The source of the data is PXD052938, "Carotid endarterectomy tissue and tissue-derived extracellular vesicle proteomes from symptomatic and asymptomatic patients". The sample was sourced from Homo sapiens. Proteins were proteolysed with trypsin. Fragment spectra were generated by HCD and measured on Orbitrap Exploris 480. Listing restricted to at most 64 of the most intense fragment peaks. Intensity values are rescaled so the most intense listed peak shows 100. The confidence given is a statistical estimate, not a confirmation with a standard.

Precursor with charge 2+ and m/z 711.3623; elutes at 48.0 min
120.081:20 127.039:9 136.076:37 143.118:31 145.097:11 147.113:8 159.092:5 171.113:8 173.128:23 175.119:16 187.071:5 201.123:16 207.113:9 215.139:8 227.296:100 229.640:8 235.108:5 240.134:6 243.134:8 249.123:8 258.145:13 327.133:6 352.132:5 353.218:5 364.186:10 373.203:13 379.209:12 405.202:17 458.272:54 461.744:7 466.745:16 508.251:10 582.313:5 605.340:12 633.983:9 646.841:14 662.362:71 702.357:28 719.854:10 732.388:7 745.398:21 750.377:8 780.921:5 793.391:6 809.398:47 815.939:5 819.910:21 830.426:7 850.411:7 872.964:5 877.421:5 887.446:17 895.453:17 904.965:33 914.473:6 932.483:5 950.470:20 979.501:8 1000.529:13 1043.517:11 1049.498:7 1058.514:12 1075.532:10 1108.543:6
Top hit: ETVWRLEEFGR
Confidence: strong
Not ruled out: none
Modifications: none
Calculated monoisotopic mass: 1420.7099 Da
Precursor mass error: +0.1 ppm
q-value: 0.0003
Measured neutral mass: 1420.710 Da
Ions assigned: 175.119 is y1; 379.209 is y3; 508.251 is y4; 750.377 is y6; 646.841 is y10^2; 914.473 is b7; 1043.517 is b8; 1075.532 is y8-NH3; 702.357 is p-H2O^2; 120.081 is Imm-F; 159.092 is Imm-W